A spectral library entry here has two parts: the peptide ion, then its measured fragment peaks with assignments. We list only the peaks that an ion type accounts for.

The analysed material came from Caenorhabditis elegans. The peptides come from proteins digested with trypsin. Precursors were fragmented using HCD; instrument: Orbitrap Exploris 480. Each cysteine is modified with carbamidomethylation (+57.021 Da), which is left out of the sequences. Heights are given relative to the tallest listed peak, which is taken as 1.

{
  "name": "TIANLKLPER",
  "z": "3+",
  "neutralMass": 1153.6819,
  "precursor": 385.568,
  "msms": [[158.093, 0.061, "y1-NH3"], [175.118, 0.249, "y1"], [187.143, 1.000, "a2"], [197.128, 0.041, "b2-H2O"], [215.139, 0.074, "b2"], [299.169, 0.071, "internal IAN"], [304.159, 0.047, "y2"], [378.241, 0.061, "y6²⁺"], [401.213, 0.260, "y3"], [435.263, 0.142, "y7²⁺"], [470.780, 0.430, "y8²⁺"], [514.297, 0.349, "y4"], [527.323, 0.105, "y9²⁺"], [642.387, 0.323, "y5"], [755.474, 0.080, "y6"]]
}
Estimated probability: 99%